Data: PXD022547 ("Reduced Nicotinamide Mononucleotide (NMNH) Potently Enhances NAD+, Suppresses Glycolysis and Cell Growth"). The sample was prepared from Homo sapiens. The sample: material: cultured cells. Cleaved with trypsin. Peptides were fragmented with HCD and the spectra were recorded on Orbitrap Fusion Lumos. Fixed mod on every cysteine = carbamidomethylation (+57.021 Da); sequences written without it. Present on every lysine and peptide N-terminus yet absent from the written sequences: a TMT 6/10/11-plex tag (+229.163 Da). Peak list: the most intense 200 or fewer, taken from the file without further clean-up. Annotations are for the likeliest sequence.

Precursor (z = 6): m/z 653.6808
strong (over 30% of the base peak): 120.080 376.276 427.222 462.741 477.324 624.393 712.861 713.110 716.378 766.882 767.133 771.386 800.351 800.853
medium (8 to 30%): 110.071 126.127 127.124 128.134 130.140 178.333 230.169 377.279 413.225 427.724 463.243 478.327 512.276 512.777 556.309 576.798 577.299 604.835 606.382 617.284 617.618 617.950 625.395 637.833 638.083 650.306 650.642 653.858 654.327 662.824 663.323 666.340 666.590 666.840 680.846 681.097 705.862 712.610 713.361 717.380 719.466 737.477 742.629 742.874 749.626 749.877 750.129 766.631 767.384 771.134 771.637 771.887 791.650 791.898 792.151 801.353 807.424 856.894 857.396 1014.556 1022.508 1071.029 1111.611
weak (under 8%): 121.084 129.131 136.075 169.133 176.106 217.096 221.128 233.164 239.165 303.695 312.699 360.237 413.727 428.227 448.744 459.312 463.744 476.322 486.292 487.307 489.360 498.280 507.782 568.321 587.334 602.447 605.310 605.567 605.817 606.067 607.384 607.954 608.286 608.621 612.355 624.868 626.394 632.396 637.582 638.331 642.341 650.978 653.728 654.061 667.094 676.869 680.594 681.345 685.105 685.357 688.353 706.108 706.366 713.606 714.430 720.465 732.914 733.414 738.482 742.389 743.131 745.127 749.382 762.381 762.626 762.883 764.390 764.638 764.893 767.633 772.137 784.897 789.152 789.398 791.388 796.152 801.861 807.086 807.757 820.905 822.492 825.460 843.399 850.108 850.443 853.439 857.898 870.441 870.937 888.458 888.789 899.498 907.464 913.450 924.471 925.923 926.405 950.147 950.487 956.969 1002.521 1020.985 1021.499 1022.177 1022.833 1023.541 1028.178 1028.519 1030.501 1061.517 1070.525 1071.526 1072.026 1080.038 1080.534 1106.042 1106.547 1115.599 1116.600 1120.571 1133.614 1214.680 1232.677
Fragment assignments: 376.276 -> y1; 477.324 -> y2; 239.165 -> y2++; 624.393 -> y3; 312.699 -> y3++; 737.477 -> y4; 486.292 -> b2; 587.334 -> b3; 716.378 -> b4; 853.439 -> b5; 427.222 -> b5++; 924.471 -> b6; 462.741 -> b6++; 1023.541 -> b7; 512.276 -> b7++; 576.798 -> b8++; 605.310 -> b9++; 662.824 -> b10++; 800.351 -> b12++; 856.894 -> b13++; 617.284 -> b14+++; 650.306 -> b15+++; 807.086 -> b17+++; 459.312 -> y2-H2O; 606.382 -> y3-H2O; 303.695 -> y3-H2O++; 719.466 -> y4-H2O; 360.237 -> y4-H2O++; 676.869 -> y10-H2O++; 110.071 -> imm. H; 120.080 -> imm. F; 230.169 -> cleaved tag; 126.127 -> reporter ion; 127.124 -> reporter ion; 128.134 -> reporter ion; 129.131 -> reporter ion; 130.140 -> reporter ion; 121.084 -> imm. F 13C; 377.279 -> y1 13C; 427.724 -> b5++ 13C; 428.227 -> b5++ 13C2; 463.243 -> b6++ 13C; 463.744 -> b6++ 13C2; 478.327 -> y2 13C; 512.777 -> b7++ 13C; 577.299 -> b8++ 13C; 605.817 -> b9++ 13C; 607.384 -> y3-H2O 13C; 617.618 -> b14+++ 13C; 617.950 -> b14+++ 13C2; 625.395 -> y3 13C; 626.394 -> y3 13C2; 650.642 -> b15+++ 13C; 650.978 -> b15+++ 13C2; 663.323 -> b10++ 13C; 717.380 -> b4 13C; 720.465 -> y4-H2O 13C; 738.482 -> y4 13C; 800.853 -> b12++ 13C; 801.353 -> b12++ 13C2; 801.861 -> b12++ 13C3; 807.424 -> b17+++ 13C; 807.757 -> b17+++ 13C2; 857.396 -> b13++ 13C; 857.898 -> b13++ 13C2
Match: QQTQ(deam)HAVEGDCDIHVLKQDGQFSVLFTK (confidence 80%); alternatively Q(deam)QTQHAVEGDCDIHVLKQDGQFSVLFTK (confidence 10%); alternatively QQ(deam)TQHAVEGDCDIHVLKQDGQFSVLFTK (confidence 5%)
Too few site-determining ions to place the modification firmly.
Protein: Alpha-2-HS-glycoprotein (AHSG, P12763)
Taxon: Bos taurus